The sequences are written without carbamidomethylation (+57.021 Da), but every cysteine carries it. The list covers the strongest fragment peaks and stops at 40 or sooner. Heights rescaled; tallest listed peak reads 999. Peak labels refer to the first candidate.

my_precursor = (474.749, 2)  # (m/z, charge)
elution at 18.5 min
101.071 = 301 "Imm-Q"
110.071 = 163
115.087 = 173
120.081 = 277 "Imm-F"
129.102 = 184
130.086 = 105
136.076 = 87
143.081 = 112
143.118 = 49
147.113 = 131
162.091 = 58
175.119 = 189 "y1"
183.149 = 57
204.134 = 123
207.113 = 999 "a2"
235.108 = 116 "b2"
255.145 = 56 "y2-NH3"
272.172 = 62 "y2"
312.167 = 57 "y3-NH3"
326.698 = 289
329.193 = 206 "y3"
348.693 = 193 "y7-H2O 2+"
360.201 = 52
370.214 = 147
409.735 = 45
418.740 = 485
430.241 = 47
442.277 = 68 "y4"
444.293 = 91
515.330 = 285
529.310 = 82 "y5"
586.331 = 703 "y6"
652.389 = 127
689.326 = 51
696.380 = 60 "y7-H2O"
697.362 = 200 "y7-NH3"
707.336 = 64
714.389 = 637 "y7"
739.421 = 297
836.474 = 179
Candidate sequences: {"SFQGSLGPR": 0.99}
Intensity explained: 55%
Bond coverage: 7 of 8
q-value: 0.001
Source protein: ADAMTS-like protein 4 (Adamtsl4, Q80T21)
Residues: 250-258
Protein's organism: Mus musculus
Precursor neutral mass: 947.483 Da
Apparently also in the isolation window: IPSHAVVAR [z=2] - y4 444.293, y5 515.330, y6 652.389, y7 739.421, y8 836.474

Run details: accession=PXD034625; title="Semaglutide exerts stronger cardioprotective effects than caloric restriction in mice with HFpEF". Sample: Mus musculus. Conditions of this sample: material: blood plasma. Peptides were generated by digestion with trypsin. Fragmented by HCD.